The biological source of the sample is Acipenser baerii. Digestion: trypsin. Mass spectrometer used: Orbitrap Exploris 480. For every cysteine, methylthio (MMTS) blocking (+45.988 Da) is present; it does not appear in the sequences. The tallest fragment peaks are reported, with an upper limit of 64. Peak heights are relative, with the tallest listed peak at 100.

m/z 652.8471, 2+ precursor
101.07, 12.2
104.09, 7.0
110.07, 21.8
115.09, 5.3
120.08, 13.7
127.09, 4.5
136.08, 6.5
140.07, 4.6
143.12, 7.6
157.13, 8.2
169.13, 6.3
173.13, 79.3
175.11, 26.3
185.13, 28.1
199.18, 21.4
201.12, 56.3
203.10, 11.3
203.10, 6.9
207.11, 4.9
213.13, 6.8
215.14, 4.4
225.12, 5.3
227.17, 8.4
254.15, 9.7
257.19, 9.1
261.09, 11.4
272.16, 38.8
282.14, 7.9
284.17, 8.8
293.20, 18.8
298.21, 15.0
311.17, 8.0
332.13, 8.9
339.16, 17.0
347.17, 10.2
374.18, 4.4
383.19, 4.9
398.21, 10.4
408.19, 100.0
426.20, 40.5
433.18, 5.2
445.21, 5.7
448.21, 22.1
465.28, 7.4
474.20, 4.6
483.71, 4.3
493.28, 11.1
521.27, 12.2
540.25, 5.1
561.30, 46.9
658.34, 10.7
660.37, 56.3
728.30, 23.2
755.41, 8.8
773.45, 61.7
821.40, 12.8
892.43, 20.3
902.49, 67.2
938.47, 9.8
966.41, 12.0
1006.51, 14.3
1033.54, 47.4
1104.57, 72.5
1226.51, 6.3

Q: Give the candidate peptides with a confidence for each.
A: SLAMELVLTGDR
Est. probability: 0.99

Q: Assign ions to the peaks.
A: 347.17 (y3) | 448.21 (y4) | 561.30 (y5) | 660.37 (y6) | 773.45 (y7) | 902.49 (y8) | 1033.54 (y9) | 1104.57 (y10) | 201.12 (b2) | 272.16 (b3) | 254.15 (b3-H2O) | 173.13 (a2) | 157.13 (internal LA-CO) | 185.13 (internal LA) | 215.14 (internal LT) | 261.09 (internal ME) | 332.13 (internal AME) | 374.18 (internal MEL) | 445.21 (internal LAME)

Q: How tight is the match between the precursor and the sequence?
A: The deviation from the calculated m/z of 652.8476 is -0.7 ppm.

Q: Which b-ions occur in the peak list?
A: b2 and b3.

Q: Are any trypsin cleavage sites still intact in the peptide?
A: Missed sites: 0.